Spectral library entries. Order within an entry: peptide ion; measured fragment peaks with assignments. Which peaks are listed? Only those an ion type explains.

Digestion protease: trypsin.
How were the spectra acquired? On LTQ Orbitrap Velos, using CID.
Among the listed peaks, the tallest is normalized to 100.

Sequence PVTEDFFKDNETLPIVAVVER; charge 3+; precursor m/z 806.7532
403.23	6	y3
441.77	26	y8²⁺
498.32	4	y9²⁺
502.30	9	y4
573.33	11	y5
661.80	6	b11²⁺
672.40	16	y6
689.31	4	b6
703.31	5	b12-H2O²⁺
712.32	8	b12²⁺
759.86	37	b13-H2O²⁺
768.86	49	b13²⁺
785.49	4	y7
836.38	8	b7
882.54	100	y8
923.46	5	b16²⁺
958.98	8	b17²⁺
987.52	5	y17-H2O²⁺
988.02	8	y17-NH3²⁺
995.63	6	y9
1096.68	4	y10
1111.57	14	y19²⁺
1536.72	12	b13
Certainty: 99%

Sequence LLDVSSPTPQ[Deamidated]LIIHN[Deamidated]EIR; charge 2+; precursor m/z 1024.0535
342.20	7	b3
417.25	8	y3
532.27	14	y4
597.32	7	b6-H2O
615.33	8	b6
617.84	8	y10²⁺
669.33	46	y5
708.38	5	y12-NH3²⁺
716.89	21	y12²⁺
760.41	21	y13²⁺
782.41	52	y6
795.42	7	b8-H2O
803.92	18	y14²⁺
813.43	5	b8
844.95	6	y15-NH3²⁺
853.46	56	y15²⁺
895.50	18	y7
910.97	24	y16²⁺
1008.59	11	y8
1152.61	6	b11
1234.68	54	y10
1265.71	8	b12
1378.79	8	b13
1432.78	100	y12
1515.84	10	b14
1519.81	22	y13
1606.84	21	y14
1630.86	8	b15
1759.92	7	b16
1873.00	5	b17
Certainty: 95%

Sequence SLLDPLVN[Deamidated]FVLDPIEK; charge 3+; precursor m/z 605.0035
173.13	3	a2
201.12	4	b2
243.65	3	y4²⁺
276.15	3	y2
314.21	3	b3
357.70	11	y6²⁺
362.17	3	int VN[Deamidated]F
389.24	4	y3
407.24	8	y7²⁺
425.24	2	int DPLV
429.23	15	b4
455.21	6	int DPIE
475.25	3	int LVN[Deamidated]F
480.77	11	y8²⁺
486.29	93	y4
538.28	11	y9²⁺
583.31	12	y5-H2O
584.29	4	y5-NH3
639.37	6	b6
692.89	6	y12²⁺
714.40	100	y6
738.44	26	b7
750.40	3	y13²⁺
806.94	27	y14²⁺
813.47	22	y7
853.46	14	b8
1000.53	23	b9
1075.56	3	y9
1081.59	3	b10-H2O
1099.60	25	b10
1327.71	2	b12
Certainty: 99%

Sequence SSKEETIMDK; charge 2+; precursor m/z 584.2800
244.13	6	y2-H2O
262.14	13	y2
285.15	6	b3-H2O
303.17	9	b3
393.18	25	y3
414.20	9	b4-H2O
432.21	17	b4
488.25	3	y4-H2O
488.73	12	y8-NH3²⁺
497.25	100	y8²⁺
506.26	9	y4
531.76	4	y9-H2O²⁺
540.76	19	y9²⁺
543.24	3	b5-H2O
561.25	12	b5
575.28	17	parent-H2O²⁺
607.31	23	y5
662.30	5	b6
718.34	5	y6-H2O
736.35	36	y6
757.38	7	b7-H2O
775.38	14	b7
847.38	8	y7-H2O
865.39	73	y7
888.41	5	b8-H2O
906.42	13	b8
993.50	8	y8
1003.44	4	b9-H2O
1021.45	27	b9
Certainty: 99%